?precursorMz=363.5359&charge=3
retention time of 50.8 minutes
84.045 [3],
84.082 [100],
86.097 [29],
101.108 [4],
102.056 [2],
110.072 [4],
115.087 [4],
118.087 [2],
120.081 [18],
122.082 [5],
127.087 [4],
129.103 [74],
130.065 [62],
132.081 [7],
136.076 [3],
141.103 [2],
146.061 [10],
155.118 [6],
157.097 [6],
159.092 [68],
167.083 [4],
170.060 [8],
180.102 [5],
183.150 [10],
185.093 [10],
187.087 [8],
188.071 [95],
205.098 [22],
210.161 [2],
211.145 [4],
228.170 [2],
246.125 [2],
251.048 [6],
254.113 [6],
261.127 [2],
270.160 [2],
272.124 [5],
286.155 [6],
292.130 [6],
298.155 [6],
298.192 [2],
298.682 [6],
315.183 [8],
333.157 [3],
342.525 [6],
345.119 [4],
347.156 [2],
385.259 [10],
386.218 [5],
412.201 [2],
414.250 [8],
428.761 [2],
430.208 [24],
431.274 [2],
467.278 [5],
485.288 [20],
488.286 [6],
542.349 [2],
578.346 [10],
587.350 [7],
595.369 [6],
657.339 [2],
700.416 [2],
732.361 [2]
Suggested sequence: KVWKAPSSW (almost certain, 99%)
Calculated mass: 1087.5815 Da
Precursor error: +4.0 ppm
Explained intensity: 31%
Cleavages seen: 5 of 8
Residues whose order the peaks leave open: K1-V2, A5-S7
What each peak is: 84.08 imm. K-NH3 | 159.09 imm. W | 205.10 y1 | 414.25 b3 | 187.09 y1-H2O | 292.13 y2 | 298.68 b5-NH3++ | 595.37 b5-H2O | 211.15 b2-NH3 | 101.11 a1 | 228.17 b2 | 657.34 y6-H2O | 542.35 b4 | 210.16 b2-H2O | 298.19 b5-H2O++

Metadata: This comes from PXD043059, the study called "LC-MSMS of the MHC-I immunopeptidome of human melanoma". The sample was taken from Homo sapiens. Conditions of this sample: extract: MHC class I immunoprecipitated peptides. Enzyme: none (no digestion step). Mass spectrometer: orbitrap.